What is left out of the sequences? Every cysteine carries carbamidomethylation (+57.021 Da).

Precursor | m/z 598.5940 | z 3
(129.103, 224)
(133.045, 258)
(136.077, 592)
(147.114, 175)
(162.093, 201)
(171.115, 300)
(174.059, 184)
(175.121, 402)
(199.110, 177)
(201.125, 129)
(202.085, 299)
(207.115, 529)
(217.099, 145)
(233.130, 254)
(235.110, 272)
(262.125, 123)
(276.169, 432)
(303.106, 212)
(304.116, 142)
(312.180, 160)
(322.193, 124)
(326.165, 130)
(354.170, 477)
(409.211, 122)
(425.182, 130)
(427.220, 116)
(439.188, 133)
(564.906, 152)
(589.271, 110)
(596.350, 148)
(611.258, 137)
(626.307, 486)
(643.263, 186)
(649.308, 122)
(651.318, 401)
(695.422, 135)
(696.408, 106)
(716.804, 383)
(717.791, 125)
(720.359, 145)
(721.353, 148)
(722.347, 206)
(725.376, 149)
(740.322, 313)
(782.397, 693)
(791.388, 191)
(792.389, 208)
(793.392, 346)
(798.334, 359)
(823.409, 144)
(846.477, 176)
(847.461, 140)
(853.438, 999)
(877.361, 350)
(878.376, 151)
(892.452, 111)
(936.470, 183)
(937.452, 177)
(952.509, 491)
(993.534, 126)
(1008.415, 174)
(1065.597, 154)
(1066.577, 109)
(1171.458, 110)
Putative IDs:
* TPYFNYMHECFER (very high, 99%)
Calculated mass: 1792.7338 Da | Precursor mass error: +14.7 ppm | Matched intensity: 26% | Bonds covered: 10 of 12 | From protein: Sorting nexin-27 (SNX27, Q96L92) | Residues: 504-516 | Taxon: Homo sapiens | Specificity: one end was not made by the enzyme | Residues whose order the peaks leave open: C10-E12
Annotation:
133.045	imm(C(cam))
136.077	imm(Y)
171.115	a2
175.121	y1
199.110	b2
439.188	y6²⁺
564.906	y12³⁺
611.258	y4
643.263	y9²⁺
716.804	y10²⁺
740.322	y5
798.334	y11²⁺
877.361	y6
1008.415	y7
1171.458	y8

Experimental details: Source organism: Homo sapiens. Sample conditions: strain: HK-2; material: cells. The protease used was trypsin. Mass spectrometer Q Exactive, fragmentation HCD.